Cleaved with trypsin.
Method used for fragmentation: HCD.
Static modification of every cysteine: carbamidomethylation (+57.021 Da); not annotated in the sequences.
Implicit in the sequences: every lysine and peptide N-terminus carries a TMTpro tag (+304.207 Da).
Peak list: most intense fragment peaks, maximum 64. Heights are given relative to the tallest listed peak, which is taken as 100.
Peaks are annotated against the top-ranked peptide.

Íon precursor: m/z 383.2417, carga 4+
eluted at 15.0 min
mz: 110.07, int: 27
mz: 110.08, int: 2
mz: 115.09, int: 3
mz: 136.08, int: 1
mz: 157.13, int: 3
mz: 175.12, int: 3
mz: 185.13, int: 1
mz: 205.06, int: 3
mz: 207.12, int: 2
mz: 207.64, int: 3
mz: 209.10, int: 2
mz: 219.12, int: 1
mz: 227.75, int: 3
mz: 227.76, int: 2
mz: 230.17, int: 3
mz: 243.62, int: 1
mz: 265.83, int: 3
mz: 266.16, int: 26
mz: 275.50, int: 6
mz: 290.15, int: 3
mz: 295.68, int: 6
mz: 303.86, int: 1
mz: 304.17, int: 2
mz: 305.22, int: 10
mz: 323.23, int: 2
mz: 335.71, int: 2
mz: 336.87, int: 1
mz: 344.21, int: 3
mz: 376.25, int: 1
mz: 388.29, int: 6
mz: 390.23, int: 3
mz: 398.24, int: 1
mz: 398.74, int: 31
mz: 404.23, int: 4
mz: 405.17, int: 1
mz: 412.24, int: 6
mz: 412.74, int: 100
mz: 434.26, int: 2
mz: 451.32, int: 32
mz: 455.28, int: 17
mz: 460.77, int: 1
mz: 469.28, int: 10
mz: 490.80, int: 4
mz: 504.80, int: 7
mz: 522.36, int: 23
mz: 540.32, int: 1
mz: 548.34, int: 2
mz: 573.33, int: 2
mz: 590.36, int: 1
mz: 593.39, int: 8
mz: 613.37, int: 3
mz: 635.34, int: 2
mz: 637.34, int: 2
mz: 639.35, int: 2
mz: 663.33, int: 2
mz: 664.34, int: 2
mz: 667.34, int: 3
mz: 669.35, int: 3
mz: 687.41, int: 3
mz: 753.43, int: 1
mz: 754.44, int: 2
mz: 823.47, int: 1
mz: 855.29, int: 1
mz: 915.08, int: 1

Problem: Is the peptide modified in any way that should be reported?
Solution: The answer is no.

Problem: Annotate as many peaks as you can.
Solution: y1 451.32, y2 522.36, y3 593.39, b1 434.26, b2 590.36, b2²⁺ 295.68, b3 687.41, b3²⁺ 344.21, b4²⁺ 412.74, b4³⁺ 275.50, b5²⁺ 469.28, b6²⁺ 504.80, b6³⁺ 336.87, b7²⁺ 540.32, b2-NH3 573.33, b4-NH3²⁺ 404.23, b5-NH3²⁺ 460.77, internal LA-CO 157.13, internal LA 185.13, imm H 110.07, whole tag 305.22

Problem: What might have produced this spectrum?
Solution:
* ERPHLAAK (99%)

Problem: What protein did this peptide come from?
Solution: Transport and Golgi organization protein 6 homolog (TANGO6, Q9C0B7), residues 407 to 414.

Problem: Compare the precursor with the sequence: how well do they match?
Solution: Calculated m/z: 383.2406; error: +2.7 ppm.

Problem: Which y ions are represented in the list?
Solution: y1, y2 and y3.